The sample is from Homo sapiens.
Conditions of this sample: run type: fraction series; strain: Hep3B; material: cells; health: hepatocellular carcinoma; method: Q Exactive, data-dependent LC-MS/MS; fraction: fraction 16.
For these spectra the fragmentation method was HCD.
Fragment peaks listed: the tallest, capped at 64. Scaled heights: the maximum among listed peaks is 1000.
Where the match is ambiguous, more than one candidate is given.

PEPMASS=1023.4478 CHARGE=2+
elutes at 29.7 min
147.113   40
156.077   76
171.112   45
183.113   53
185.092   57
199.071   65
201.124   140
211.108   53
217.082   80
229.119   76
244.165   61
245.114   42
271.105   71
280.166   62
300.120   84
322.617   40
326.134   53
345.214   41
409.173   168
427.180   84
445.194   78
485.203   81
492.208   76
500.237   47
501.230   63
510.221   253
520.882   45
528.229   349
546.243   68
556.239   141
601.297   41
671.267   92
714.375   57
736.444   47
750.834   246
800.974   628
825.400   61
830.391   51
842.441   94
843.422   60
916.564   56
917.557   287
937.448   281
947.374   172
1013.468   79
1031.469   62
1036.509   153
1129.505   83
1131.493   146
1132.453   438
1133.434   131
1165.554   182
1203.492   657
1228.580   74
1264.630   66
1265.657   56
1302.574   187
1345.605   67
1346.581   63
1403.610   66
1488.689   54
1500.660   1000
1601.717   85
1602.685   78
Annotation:
156.077 y1
171.112 int(VA)
199.071 int(DT-H2O)
201.124 a2
211.108 b2-H2O
217.082 int(DT)
229.119 b2
271.105 y2
326.134 b3-H2O
427.180 b4-H2O
445.194 b4
485.203 y4
528.229 b5-H2O
546.243 b5
556.239 y5
671.267 y6
750.834 y14^2
825.400 b8-H2O
843.422 b8
947.374 y8
1132.453 y10
1203.492 y11
1228.580 b12-H2O
1302.574 y12
1403.610 y13
1500.660 y14
1601.717 y15
Top candidate: EVDTTPTVAGQFEDADVDH 99%
Theoretical neutral mass: 2044.8862 Da; Error: -2.5 ppm; Explained intensity: 54%; Neutral mass: 2044.881 Da
Further peaks fit a co-eluting peptide: ERTDVIQGDDVADATSEVEVSSTSETTPK/3 at m/z 1022.81, with y1 147.113, y2 244.165, y3 345.214, b5 601.297, b6 714.375, b7 842.441, y9 937.448, y11 1165.554, y12 1264.630